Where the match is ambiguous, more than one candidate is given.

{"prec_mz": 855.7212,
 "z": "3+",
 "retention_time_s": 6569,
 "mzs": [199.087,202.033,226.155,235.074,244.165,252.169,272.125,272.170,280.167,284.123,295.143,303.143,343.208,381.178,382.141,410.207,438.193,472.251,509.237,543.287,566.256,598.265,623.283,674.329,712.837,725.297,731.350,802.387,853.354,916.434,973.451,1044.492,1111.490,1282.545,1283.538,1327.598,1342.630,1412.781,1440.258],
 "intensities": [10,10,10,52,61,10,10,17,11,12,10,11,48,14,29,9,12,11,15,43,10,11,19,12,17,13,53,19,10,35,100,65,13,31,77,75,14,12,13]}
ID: SM[+15.9949]FLQMGTTAGPPGEAGGGAGMAEAPR (confident, 99%)
Modifications: oxidation on M2
Theoretical neutral mass: 2564.1458 Da
Share of listed intensity explained: 64%
Protein match: Neurabin-2 (Ppp1r9b, Q6R891)
Stretches of unproven order: S1-M2, L4-Q5, M6-G11, P13-E15, P26-R27
Peak annotations:
b2	235.074
internal-AEA	272.125
y2	272.170
internal-PGE	284.123
y3	343.208
internal-PPGE	381.178
b3	382.141
y4	472.251
internal-PPGEAG	509.237
y5	543.287
b5	623.283
y6	674.329
y16++	712.837
y7	731.350
y8	802.387
y10	916.434
y11	973.451
y12	1044.492
y15	1327.598

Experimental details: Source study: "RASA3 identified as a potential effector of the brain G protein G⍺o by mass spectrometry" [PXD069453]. The biological source of the sample is Mus musculus. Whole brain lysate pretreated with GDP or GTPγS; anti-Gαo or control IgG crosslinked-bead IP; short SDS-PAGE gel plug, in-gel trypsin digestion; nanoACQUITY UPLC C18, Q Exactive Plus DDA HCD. Cleaved with trypsin. Which instrument? Q Exactive Plus.